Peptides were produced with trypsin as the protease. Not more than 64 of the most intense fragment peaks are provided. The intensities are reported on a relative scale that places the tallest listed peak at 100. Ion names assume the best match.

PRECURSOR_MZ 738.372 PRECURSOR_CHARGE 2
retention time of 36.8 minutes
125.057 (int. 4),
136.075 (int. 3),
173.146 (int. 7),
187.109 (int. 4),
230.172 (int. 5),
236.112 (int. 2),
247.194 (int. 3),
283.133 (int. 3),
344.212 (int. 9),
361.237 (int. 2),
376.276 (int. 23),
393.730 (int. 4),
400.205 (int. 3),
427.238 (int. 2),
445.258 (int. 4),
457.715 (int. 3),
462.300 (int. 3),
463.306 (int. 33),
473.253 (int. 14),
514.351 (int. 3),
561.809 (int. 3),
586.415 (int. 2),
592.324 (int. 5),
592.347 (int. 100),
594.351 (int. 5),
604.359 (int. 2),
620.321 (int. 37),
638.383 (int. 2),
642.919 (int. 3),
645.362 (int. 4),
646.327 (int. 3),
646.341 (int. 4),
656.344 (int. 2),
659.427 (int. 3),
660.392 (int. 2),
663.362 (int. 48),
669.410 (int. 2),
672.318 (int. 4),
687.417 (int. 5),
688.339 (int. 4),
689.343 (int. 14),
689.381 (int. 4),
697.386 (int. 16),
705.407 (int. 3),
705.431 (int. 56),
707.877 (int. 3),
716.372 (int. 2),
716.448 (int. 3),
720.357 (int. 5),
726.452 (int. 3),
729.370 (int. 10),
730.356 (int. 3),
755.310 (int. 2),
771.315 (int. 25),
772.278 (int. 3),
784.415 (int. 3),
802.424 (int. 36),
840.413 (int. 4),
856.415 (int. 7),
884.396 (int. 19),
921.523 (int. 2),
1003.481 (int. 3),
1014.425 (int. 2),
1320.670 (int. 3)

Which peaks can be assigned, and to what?
344.212 b(1)
376.276 y(1)
445.258 a(2)
463.306 y(2)
473.253 b(2)
592.324 a(3)
592.347 y(3)
620.321 b(3)
687.417 y(4)-H2O
705.431 y(4)
729.370 p-H2O++
771.315 b(4)
884.396 b(5)

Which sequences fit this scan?
(+229.16)-NEFC(+47.98)LESK(+229.16)
Est. probability: 0.90

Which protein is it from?
Uncharacterized protein (HaLaN_05227, A0A699YIH1, Haematococcus lacustris), residues 61 to 68.